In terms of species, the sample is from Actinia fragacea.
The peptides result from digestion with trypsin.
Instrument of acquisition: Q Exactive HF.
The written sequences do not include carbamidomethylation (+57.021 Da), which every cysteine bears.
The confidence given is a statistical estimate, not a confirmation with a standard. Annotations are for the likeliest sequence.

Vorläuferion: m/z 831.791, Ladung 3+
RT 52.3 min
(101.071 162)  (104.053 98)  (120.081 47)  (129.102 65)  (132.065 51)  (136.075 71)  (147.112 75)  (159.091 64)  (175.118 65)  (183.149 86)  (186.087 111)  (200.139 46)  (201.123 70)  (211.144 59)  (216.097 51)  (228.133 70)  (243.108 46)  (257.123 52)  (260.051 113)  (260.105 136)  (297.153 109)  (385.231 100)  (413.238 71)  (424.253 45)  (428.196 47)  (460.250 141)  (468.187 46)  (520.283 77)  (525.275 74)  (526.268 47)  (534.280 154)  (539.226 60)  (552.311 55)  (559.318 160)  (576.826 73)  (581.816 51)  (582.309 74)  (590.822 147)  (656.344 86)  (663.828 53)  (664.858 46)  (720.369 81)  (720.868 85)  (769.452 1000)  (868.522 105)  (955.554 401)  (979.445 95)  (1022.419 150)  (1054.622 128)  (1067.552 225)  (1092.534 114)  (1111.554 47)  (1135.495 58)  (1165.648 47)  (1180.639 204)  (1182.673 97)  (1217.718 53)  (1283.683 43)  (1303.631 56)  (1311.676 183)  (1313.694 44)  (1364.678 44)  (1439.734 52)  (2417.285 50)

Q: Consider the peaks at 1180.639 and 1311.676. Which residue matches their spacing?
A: For a gap of 131.037, the match is methionine (M), with residue mass 131.040.

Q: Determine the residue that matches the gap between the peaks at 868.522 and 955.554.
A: The residue matching the gap of 87.032 is serine (S), residue mass 87.032.

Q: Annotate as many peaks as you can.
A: 147.112 (y_1) | 460.250 (y_4) | 559.318 (y_5) | 769.452 (y_7) | 385.231 (y_7 2+) | 868.522 (y_8) | 955.554 (y_9) | 1054.622 (y_10) | 1182.673 (y_11) | 201.123 (b_2) | 1067.552 (b_10) | 534.280 (b_10 2+) | 1180.639 (b_11) | 590.822 (b_11 2+) | 1311.676 (b_12) | 656.344 (b_12 2+) | 1439.734 (b_13) | 720.369 (b_13 2+) | 129.102 (y_1-H2O) | 200.139 (y_2-H2O) | 1165.648 (y_11-NH3) | 525.275 (b_10-H2O 2+) | 581.816 (b_11-H2O 2+) | 582.309 (b_11-NH3 2+) | 1283.683 (a_12) | 183.149 (internal PI-CO) | 211.144 (internal PI) | 216.097 (internal SQ) | 228.133 (internal QV) | 243.108 (internal QN) | 260.105 (internal MQ) | 424.253 (internal PIVN) | 552.311 (internal PIVNQ) | 101.071 (immonium Q) | 104.053 (immonium M) | 720.868 (b_13 2+ iso1)

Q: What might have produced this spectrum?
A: {"LSQNGNRPTVLMQVSVPIVNQAK": "99%"}

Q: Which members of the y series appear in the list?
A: y1, y4, y5, y7, y8, y9, y10 and y11.

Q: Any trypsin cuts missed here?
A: Missed sites: 0.

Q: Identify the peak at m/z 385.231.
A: Peak at m/z 385.231, assigned y_7 2+: the last 7 residues (PIVNQAK), charge 2+.